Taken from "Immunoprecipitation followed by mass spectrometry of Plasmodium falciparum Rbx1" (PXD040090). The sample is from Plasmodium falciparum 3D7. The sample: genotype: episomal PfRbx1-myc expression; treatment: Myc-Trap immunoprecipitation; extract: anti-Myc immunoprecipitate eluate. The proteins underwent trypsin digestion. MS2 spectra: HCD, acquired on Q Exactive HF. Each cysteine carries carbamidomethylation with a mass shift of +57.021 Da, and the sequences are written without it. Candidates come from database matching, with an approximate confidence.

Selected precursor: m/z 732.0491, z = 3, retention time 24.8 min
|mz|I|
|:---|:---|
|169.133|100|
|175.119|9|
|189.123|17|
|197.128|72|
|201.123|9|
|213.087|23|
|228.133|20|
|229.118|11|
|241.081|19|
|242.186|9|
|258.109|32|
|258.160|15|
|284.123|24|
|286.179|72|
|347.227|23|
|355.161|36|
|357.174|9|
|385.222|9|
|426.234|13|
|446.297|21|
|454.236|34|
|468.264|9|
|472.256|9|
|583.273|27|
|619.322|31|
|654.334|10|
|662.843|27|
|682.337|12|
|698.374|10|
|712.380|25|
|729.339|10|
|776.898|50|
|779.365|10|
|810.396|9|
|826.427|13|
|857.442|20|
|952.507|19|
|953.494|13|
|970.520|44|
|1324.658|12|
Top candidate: LKDEENKIPDAAVEVQEPVA
Conf.: near certain
Modifications: none
Precursor error: +4.1 ppm
Explained intensity: 50%
Cleavages seen: 10 of 19
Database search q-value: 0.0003
Taxon: Plasmodium falciparum
Precursor neutral mass: 2193.125 Da
Residues the ladder does not order: L1-K2, D3-N6, P9-A12, Q16-E17, V19-A20
Labelled peaks: y2 at 189.123, b2 at 242.186, DAA internal at 258.109, PDA internal at 284.123, y3 at 286.179, QEP internal at 355.161, EVQ internal at 357.174, PDAAVE internal at 583.273, b12-NH3++ at 654.334, b12++ at 662.843, b13++ at 712.380, b6 at 729.339, b14++ at 776.898, b15++ at 826.427, b7 at 857.442, b8-H2O at 952.507, b8-NH3 at 953.494, b8 at 970.520, b12 at 1324.658